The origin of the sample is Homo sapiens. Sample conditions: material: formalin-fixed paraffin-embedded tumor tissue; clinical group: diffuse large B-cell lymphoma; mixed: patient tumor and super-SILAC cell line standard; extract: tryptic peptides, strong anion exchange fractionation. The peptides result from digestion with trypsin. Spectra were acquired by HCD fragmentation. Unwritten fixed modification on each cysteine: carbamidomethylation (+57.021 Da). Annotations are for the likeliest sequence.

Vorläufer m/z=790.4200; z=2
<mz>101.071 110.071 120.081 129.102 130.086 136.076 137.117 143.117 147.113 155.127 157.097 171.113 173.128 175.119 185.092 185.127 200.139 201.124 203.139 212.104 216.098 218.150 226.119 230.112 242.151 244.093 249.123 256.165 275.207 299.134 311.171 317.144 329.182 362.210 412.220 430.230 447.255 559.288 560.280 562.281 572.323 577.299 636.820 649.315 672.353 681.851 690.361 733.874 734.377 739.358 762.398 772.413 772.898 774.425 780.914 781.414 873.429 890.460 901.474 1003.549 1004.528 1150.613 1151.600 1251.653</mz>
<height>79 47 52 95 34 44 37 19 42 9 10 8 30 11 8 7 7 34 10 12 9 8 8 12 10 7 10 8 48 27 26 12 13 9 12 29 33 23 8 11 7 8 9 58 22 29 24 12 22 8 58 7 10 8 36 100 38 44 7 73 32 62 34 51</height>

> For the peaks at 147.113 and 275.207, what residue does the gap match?
Between the peaks lies a gap of 128.094, matching lysine (K), for which the residue mass is 128.095.

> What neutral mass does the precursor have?
Neutral mass: 1578.825 Da; formula: (m/z − 1.00728) × 2.

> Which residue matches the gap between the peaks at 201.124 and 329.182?
The two peaks differ by 128.058; this matches glutamine (Q), residue mass 128.059.

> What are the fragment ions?
147.113 (y_1 +K); 275.207 (y_2 +K); 447.255 (y_4 +GD); 562.281 (y_5 +D); 649.315 (y_6 +S); 762.398 (y_7 +L); 890.460 (y_8 +Q); 1003.549 (y_9 +L); 1150.613 (y_10 +F); 1251.653 (y_11 +T); 690.361 (y_12++ +Q); 733.874 (y_13++ +S); 201.124 (b_2 +LS); 329.182 (b_3 +Q); 430.230 (b_4 +T); 577.299 (b_5 +F); 129.102 (y_1-H2O); 130.086 (y_1-NH3); 873.429 (y_8-NH3); 681.851 (y_12-NH3++); 311.171 (b_3-H2O); 412.220 (b_4-H2O); 559.288 (b_5-H2O); 173.128 (a_2); 781.414 (precursor-H2O++); 212.104 (internal QT-H2O); 216.098 (internal SQ); 230.112 (internal QT); 242.151 (internal LQ); 249.123 (internal TF); 299.134 (internal SQT-H2O); 317.144 (internal SQT); 362.210 (internal TFL); 101.071 (immonium Q); 120.081 (immonium F); 734.377 (y_13++ isotope)

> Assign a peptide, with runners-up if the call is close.
LSQTFLQLSDGDKK
Match probability: 0.99